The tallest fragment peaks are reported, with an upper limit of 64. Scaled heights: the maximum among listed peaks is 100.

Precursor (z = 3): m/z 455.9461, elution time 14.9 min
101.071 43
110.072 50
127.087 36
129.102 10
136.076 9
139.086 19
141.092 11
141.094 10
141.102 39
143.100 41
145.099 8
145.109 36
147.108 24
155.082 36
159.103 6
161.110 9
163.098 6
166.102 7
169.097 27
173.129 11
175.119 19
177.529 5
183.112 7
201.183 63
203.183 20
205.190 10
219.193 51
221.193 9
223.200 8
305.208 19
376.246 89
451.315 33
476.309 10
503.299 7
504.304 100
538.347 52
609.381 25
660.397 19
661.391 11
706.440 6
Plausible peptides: {"(itraq8)-AQVGPASK(itraq8)": "99%"}
Mods: an iTRAQ 8-plex tag on the N-terminus and an iTRAQ 8-plex tag on K8
Elemental formula: C46[13C]14H104N16[15N]2O17
Theoretical neutral mass: 1364.8237 Da
Precursor error: -5.3 ppm
Share of listed intensity explained: 40%
Cleavages seen: 6 of 7
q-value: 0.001
Fragment ions:
101.071 43 Imm-Q
110.072 50 unknown
127.087 36 unknown
129.102 10 unknown
136.076 9 unknown
139.086 19 unknown
141.092 11 unknown
141.094 10 unknown
141.102 39 unknown
143.100 41 unknown
145.099 8 unknown
145.109 36 unknown
147.108 24 unknown
155.082 36 unknown
159.103 6 unknown
161.110 9 unknown
163.098 6 unknown
166.102 7 unknown
169.097 27 unknown
173.129 11 unknown
175.119 19 unknown
177.529 5 unknown
183.112 7 unknown
201.183 63 unknown
203.183 20 unknown
205.190 10 unknown
219.193 51 unknown
221.193 9 unknown
223.200 8 unknown
305.208 19 cleaved tag
376.246 89 b1
451.315 33 y1
476.309 10 a2
503.299 7 unknown
504.304 100 b2
538.347 52 y2
609.381 25 y3
660.397 19 b4
661.391 11 unknown
706.440 6 y4

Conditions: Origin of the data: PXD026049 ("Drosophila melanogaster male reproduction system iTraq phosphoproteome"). Taxonomy: Drosophila melanogaster. Conditions of this sample: material: male reproductive system (testis, accessory gland, ejaculatory duct, ejaculatory bulb); extract: TiO2 phosphopeptide enrichment; mixed conditions: Wolbachia wMel-infected and uninfected males, 3 replicates each. Proteolysis was carried out with trypsin. The mass spectrometer used was Q Exactive HF, with HCD as the fragmentation method.